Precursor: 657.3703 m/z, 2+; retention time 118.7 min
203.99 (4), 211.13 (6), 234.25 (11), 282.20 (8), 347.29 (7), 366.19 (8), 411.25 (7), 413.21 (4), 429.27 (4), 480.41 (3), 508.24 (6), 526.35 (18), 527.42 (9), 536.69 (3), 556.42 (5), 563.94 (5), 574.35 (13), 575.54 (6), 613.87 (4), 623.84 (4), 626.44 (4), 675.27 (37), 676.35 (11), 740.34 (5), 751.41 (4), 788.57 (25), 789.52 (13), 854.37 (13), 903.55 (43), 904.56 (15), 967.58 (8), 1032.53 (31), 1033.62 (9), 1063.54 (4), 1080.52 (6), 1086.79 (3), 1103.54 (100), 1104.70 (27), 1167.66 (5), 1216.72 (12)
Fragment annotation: y2 +SK = 234.25, y3 +L = 347.29, y5 +NI = 574.35, y6 +T = 675.27, y7 +I = 788.57, y8 +D = 903.55, y9 +E = 1032.53, y10 +A = 1103.54, y11 +L = 1216.72, b2 +PL = 211.13, b3 +A = 282.20, b4 +E = 411.25, b5 +D = 526.35, b7 +IT = 740.34, b8 +N = 854.37, b9 +I = 967.58, b10 +L = 1080.52, b11 +S = 1167.66, y5-18 = 556.42, b5-18 = 508.24, b10-17 = 1063.54, y5 isotope = 575.54, y6 isotope = 676.35, y7 isotope = 789.52, y8 isotope = 904.56, y9 isotope = 1033.62, y10 isotope = 1104.70
Candidates, best first:
#1 PLAEDITNILSK [almost certain]
Elemental formula: C58H100N14O20
Matched intensity: 88%
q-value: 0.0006
From protein: Vitamin D-binding protein (GC, P02774)
Taxon: Homo sapiens

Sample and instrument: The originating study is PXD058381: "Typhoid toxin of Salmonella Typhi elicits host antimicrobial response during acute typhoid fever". Taxonomy: Homo sapiens. Proteolysis was carried out with trypsin. Acquisition: CID on LTQ Orbitrap Elite. Fragment m/z values are accurate only to about 0.5.